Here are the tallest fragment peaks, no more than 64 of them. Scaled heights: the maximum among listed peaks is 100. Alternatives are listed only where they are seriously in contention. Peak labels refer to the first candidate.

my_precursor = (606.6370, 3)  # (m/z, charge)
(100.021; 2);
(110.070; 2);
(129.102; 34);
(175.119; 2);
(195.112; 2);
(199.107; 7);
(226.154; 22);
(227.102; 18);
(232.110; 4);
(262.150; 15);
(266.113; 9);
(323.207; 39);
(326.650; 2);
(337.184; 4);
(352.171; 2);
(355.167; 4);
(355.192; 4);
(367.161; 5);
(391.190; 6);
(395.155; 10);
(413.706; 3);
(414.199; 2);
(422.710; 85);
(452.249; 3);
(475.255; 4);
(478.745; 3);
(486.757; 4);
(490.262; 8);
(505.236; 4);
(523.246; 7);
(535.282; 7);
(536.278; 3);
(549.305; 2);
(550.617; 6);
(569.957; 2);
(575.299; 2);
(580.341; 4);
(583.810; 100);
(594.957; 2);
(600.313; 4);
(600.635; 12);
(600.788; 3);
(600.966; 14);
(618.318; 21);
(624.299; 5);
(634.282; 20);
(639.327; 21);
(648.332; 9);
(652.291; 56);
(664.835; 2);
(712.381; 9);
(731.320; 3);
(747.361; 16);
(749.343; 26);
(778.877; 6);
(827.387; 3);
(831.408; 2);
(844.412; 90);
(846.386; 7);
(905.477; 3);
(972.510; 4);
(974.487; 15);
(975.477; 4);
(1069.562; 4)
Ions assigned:
583.810	y10++
844.412	y7
422.710	y7++
652.291	b6
323.207	int(PPK)
749.343	b7
226.154	int(PK)
639.327	y11-H2O++
618.318	y5
634.282	b6-H2O
227.102	int(PE)
747.361	y6
262.150	y2
974.487	b9
600.966	prec-NH3+++
600.635	prec-H2O+++
395.155	b4
266.113	b3
712.381	y12++
648.332	y11++
490.262	y4
523.246	b5
535.282	y9++
199.107	int(PE-CO)
846.386	b8
550.617	y14+++
391.190	y3
778.877	b14++
367.161	a4
624.299	a6
505.236	b5-H2O
486.757	y8++
972.510	y8
1069.562	y9
600.313	y5-H2O
600.788	b11++
413.706	y7-H2O++
536.278	b10++
452.249	int(KEPP)
478.745	b9-H2O++
827.387	y7-NH3
664.835	b12++
414.199	y7-NH3++
326.650	b6++
549.305	int(PPKPE)
575.299	y10-NH3++
175.119	y1
195.112	int(PP)
Likeliest peptide: (pyro)-QGPEKEPPKPEQVESR
Conf.: near certain, 99%
Theoretical neutral mass: 1816.8955 Da
Error: -3.5 ppm
Cleavages seen: 14 of 15
Protein's organism: Homo sapiens
Precursor neutral mass: 1816.889 Da
Order taken from the database: Q1-G2

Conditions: organism=Homo sapiens. Precursor fragmentation: HCD.